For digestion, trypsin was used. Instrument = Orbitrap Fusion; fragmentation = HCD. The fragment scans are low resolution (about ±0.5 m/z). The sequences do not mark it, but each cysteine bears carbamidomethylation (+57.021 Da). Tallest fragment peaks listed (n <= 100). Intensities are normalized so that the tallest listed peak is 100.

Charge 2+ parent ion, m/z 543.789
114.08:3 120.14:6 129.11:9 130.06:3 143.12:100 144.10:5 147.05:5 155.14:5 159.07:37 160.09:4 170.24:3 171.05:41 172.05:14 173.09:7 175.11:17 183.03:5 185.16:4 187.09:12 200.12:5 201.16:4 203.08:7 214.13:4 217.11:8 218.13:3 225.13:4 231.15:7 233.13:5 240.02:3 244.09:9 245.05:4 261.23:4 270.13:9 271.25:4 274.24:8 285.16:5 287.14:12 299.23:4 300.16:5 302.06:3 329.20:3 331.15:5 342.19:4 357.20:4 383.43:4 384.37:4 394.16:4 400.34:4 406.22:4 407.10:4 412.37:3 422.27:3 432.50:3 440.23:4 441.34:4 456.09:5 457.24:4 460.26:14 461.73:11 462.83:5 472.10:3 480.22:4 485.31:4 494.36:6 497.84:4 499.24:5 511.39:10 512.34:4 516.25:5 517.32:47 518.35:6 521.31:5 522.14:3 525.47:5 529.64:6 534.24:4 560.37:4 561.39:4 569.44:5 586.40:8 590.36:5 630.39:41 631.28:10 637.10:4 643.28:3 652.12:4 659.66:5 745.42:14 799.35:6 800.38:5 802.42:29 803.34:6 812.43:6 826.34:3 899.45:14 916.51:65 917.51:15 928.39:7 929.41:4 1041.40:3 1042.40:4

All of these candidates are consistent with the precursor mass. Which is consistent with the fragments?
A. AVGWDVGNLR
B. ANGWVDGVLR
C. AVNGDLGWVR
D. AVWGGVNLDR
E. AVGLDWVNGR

Which one? C, AVNGDLGWVR. b and y ions matched: 5 for A, 5 for B, 12 for C, 5 for D and 5 for E.

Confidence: secure
Peak labels: 175.11 -> y1 | 274.24 -> y2 | 460.26 -> y3 | 517.32 -> y4 | 630.39 -> y5 | 745.42 -> y6 | 802.42 -> y7 | 916.51 -> y8 | 171.05 -> b2 | 285.16 -> b3 | 342.19 -> b4 | 899.45 -> y8-NH3 | 440.23 -> b5-NH3 | 143.12 -> a2 | 159.07 -> Imm-W | 518.35 -> y4 iso1 | 631.28 -> y5 iso1 | 803.34 -> y7 iso1 | 917.51 -> y8 iso1